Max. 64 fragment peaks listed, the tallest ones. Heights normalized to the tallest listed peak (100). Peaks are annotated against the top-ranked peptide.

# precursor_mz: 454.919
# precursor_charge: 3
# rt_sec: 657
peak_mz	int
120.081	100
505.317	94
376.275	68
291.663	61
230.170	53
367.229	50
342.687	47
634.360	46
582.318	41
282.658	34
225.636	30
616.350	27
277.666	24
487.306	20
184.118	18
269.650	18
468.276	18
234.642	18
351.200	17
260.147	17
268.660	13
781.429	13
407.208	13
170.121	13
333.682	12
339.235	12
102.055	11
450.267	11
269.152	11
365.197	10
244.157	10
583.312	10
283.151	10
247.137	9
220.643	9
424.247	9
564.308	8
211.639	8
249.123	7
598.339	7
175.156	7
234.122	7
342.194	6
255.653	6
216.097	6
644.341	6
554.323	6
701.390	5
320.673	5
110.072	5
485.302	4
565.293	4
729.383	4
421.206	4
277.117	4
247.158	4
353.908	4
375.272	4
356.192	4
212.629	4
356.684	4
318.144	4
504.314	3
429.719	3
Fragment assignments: 102.055 (imm. E), 110.072 (imm. H), 120.081 (imm. F), 184.118 (b1++), 216.097 (internal TN), 225.636 (b2-H2O++), 230.170 (intact tag), 234.642 (b2++), 244.157 (y2-H2O++), 249.123 (internal FE-CO), 277.117 (internal FE), 282.658 (b3-H2O++), 283.151 (b3-NH3++), 291.663 (b3++), 339.235 (a1), 356.192 (b4-H2O++), 356.684 (b4-NH3++), 365.197 (b4++), 367.229 (b1), 376.275 (y1), 421.206 (b5-NH3++), 429.719 (b5++), 450.267 (b2-H2O), 468.276 (b2), 487.306 (y2-H2O), 505.317 (y2), 554.323 (a3), 564.308 (b3-H2O), 565.293 (b3-NH3), 582.318 (b3), 616.350 (y3-H2O), 634.360 (y3), 701.390 (a4), 729.383 (b4), 781.429 (y4)
Possible peptides: {"[+229.1629]-HTNFEEK[+229.1629]": "99%"}
PTMs: a TMT 6/10/11-plex tag on the N-terminus and a TMT 6/10/11-plex tag on K7
Formula: C55[13C]8H97N13[15N]2O18
Monoisotopic mass: 1361.7345 Da
Intensity explained: 73%
Bond coverage: 6 of 6
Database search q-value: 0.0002
Species: Gallus gallus
Neutral mass: 1361.735 Da
Order not fixed by the main ion series: none

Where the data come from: Species sampled: Gallus gallus. The digesting enzyme was trypsin. Instrument and fragmentation method: Q Exactive Plus, HCD.